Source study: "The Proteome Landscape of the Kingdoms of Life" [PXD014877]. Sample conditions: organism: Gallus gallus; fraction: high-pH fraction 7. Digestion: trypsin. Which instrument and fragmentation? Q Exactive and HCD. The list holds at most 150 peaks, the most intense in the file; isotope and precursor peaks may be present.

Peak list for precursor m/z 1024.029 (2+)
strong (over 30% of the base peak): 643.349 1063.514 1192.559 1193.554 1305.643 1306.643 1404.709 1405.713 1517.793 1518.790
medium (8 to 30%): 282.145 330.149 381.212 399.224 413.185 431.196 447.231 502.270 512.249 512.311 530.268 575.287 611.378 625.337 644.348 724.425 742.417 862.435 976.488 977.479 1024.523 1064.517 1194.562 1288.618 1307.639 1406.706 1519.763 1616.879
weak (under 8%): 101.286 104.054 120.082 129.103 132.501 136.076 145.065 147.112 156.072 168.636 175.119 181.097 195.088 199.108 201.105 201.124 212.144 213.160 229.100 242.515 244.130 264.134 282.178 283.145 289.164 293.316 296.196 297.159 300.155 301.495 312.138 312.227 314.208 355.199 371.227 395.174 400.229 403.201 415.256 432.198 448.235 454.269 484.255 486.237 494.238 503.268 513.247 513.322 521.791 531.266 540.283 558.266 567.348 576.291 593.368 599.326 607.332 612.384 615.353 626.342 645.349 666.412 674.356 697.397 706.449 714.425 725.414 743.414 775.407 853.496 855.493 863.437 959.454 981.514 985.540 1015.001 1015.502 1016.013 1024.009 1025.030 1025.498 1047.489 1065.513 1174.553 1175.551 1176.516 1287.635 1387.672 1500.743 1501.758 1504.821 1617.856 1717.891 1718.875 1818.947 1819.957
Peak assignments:
mz,ion
175.119,y1
289.164,y2
447.231,y4
575.287,y5
674.356,y6
775.407,y7
862.435,y8
976.488,y9
1063.514,y10
1192.559,y11
1305.643,y12
1404.709,y13
1517.793,y14
1616.879,y15
1717.891,y16
1818.947,y17
229.100,b2
330.149,b3
431.196,b4
530.268,b5
643.349,b6
742.417,b7
855.493,b8
558.266,y5-NH3
959.454,y9-NH3
1174.553,y11-H2O
1287.635,y12-H2O
1288.618,y12-NH3
1387.672,y13-NH3
312.138,b3-H2O
413.185,b4-H2O
512.249,b5-H2O
625.337,b6-H2O
201.105,a2
403.201,a4
502.270,a5
615.353,a6
714.425,a7
181.097,int PT-H2O
199.108,int PT
201.124,int TV
213.160,int VL
282.145,int PTT-H2O
296.196,int TVL-H2O
300.155,int PTT
312.227,int VLV
314.208,int TVL
399.224,int PTTV
415.256,int TTVL
512.311,int PTTVL
611.378,int PTTVLV
104.054,imm(M)
400.229,int PTTV M+1
432.198,b4 M+1
448.235,y4 M+1
531.266,b5 M+1
576.291,y5 M+1
612.384,int PTTVLV M+1
626.342,b6-H2O M+1
644.348,b6 M+1
645.349,b6 M+2
743.414,b7 M+1
863.437,y8 M+1
1064.517,y10 M+1
1065.513,y10 M+2
1175.551,y11-H2O M+1
1193.554,y11 M+1
1194.562,y11 M+2
1306.643,y12 M+1
1307.639,y12 M+2
1405.713,y13 M+1
1406.706,y13 M+2
1518.790,y14 M+1
1819.957,y17 M+1
Best candidate: MPTTVLVLESNSTVQGTNR (prob. 99%)
Modified residues: none
Backbone bonds with an ion: 16 of 18
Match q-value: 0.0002
From protein: Marker of proliferation Ki-67 (MKI67, A0A8V0XI12)
Position in protein: 1855-1873
Protein's organism: Gallus gallus